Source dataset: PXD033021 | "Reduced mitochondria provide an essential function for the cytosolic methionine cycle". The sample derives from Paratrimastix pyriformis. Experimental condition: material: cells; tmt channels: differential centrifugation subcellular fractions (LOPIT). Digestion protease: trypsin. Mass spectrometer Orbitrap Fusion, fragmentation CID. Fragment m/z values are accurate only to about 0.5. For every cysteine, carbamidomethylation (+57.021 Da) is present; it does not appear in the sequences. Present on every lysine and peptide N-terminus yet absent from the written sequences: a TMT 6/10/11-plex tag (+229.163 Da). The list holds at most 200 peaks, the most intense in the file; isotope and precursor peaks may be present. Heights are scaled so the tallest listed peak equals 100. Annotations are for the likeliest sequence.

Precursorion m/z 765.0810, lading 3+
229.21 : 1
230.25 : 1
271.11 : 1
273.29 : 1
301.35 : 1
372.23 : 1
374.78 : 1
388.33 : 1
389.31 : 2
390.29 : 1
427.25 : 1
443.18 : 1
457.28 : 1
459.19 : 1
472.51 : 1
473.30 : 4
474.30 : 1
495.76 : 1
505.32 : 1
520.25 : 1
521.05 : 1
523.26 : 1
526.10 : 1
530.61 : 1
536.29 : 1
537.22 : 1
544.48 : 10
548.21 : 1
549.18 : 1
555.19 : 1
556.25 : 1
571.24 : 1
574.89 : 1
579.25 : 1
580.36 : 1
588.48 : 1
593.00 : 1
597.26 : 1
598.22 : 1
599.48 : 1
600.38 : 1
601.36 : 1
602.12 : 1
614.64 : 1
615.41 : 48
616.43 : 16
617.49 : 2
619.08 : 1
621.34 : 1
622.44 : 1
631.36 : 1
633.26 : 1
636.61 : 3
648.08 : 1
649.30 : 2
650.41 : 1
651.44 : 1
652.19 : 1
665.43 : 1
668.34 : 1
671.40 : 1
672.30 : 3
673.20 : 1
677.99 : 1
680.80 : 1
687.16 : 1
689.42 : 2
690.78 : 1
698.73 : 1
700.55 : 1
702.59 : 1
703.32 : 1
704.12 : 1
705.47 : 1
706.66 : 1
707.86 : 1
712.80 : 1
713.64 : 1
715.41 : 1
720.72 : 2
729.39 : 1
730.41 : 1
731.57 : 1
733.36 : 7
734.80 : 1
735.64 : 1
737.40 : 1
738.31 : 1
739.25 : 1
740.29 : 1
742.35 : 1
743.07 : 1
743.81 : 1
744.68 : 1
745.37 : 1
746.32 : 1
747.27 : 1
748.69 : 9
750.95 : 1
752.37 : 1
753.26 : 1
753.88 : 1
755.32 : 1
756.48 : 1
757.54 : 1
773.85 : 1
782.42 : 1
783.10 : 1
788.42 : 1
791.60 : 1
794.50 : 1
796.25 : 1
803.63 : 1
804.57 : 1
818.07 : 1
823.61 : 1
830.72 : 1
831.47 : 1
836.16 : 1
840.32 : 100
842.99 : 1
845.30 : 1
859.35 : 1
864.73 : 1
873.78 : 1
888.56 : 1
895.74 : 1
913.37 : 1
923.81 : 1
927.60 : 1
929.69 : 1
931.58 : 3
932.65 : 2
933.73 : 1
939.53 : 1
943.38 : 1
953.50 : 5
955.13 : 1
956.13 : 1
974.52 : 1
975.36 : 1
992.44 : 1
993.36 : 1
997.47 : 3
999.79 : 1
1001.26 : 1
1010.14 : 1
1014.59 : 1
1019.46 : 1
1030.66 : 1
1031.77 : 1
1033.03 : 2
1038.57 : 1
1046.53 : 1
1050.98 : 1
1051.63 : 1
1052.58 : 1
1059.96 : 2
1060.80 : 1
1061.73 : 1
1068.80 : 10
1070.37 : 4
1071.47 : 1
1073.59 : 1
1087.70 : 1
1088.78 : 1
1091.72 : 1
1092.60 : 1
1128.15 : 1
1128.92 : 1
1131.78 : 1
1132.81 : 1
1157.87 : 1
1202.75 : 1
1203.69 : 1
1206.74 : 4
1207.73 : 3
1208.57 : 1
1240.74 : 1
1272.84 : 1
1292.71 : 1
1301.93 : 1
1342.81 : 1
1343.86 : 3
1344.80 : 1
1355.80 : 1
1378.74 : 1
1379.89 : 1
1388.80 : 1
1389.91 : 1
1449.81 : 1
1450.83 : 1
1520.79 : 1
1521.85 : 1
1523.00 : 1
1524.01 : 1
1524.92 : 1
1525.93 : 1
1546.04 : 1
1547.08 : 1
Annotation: 840.32 b11^2, 615.41 y5, 616.43 y5+i, 544.48 y7^2, 748.69 b5, 1206.74 b9, 1207.73 b9+i, 997.47 y15^2, 389.31 y3, 649.30 b4, 650.41 b4+i, 390.29 y3+i
Candidates, best first:
#1 ASCTVPFVDKDPELTR - 99%
Formula: C95[13C]8H167N23[15N]2O31S; Monoisotopic mass: 2292.2190 Da; Precursor error: +1.0 ppm; Matched intensity: 59%; Backbone bonds with an ion: 6 of 15; Species: Paratrimastix pyriformis; Observed mass: 2292.221 Da; Residues the ladder does not order: S2-T4, P6-D9, K10-D11, P12-E13, L14-R16